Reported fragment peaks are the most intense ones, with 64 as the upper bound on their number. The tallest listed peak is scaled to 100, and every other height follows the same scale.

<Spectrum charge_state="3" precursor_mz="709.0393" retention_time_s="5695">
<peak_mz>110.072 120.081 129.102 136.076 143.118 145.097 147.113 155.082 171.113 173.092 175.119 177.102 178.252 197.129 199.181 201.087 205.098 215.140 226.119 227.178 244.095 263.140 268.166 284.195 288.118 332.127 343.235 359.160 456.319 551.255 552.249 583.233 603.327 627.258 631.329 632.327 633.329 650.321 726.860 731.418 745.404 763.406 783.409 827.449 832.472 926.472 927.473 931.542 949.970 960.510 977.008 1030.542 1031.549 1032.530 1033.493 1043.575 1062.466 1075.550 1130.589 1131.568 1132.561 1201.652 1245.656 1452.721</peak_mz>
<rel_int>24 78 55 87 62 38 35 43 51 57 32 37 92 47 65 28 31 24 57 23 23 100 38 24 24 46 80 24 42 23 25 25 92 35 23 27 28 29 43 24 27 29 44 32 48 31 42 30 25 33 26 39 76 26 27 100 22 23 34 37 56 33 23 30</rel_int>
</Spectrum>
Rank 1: LLGFELGADDYVTKPFSPR
Certainty: secure
Modifications: none; Matched intensity: 27%; Stretches of unproven order: F4-E5, G7-Y11, P15-S17
Peak labels: immonium F (120.081); immonium Y (136.076); y1 (175.119); a2 (199.181); b2 (227.178); int. GAD (244.095); b3 (284.195); y5 (603.327); y13++ (726.860); y6 (731.418); y14++ (783.409); y7 (832.472); b17++ (927.473); y8 (931.542); y17++ (949.970); y13 (1452.721)
Another precursor seems to contribute: ATADLYGFNKPLDFDLPVK, 3+, precursor 708.71. Ions: y1 (147.113); b2 (173.092); y3 (343.235); b4 (359.160); y4 (456.319); y9 (1043.575)

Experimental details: The sample comes from Moorella thermoacetica ATCC 39073. Recorded for this sample: strain: ATCC 39073. Proteins were proteolysed with trypsin. The spectra come from Orbitrap Fusion Lumos, and fragmentation was by HCD.